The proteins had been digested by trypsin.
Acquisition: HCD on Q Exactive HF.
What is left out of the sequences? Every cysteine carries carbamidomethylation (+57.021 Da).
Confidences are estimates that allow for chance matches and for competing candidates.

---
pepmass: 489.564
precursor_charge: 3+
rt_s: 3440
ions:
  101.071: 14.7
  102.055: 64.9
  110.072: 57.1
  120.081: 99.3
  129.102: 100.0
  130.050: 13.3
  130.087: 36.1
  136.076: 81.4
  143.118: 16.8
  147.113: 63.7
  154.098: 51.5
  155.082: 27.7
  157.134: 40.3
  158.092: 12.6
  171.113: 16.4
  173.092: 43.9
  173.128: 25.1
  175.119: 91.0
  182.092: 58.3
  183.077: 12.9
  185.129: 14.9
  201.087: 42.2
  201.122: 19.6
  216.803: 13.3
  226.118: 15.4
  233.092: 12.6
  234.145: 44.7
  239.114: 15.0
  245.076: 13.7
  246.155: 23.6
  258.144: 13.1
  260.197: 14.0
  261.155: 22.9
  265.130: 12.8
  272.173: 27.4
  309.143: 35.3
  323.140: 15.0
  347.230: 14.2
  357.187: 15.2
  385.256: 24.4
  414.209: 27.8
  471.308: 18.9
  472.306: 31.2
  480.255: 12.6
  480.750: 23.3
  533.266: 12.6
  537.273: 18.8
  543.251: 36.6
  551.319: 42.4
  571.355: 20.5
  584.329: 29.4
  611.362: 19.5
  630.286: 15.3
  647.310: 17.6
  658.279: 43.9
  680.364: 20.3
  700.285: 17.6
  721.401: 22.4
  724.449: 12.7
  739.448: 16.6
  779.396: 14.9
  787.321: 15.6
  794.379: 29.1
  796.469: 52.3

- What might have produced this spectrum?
  REAGEDEEGFLSK
P(correct): 99%

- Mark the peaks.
  E immonium = 102.055; F immonium = 120.081; y1-H2O = 129.102; y1-NH3 = 130.087; y1 = 147.113; y2 = 234.145; y3 = 347.230; b3 = 357.187; b4 = 414.209; b5 = 543.251; y5 = 551.319; a6 = 630.286; b6 = 658.279; y6 = 680.364; b7 = 787.321

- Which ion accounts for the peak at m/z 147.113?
  m/z: 147.113 | Ion: y1 | Description: the last residue (K), charge 1+

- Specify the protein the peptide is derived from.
  DnaJ homolog subfamily A member 3, mitochondrial (DNAJA3, Q96EY1), residues 461 to 473.

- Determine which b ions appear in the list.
  b3, b4, b5, b6 and b7.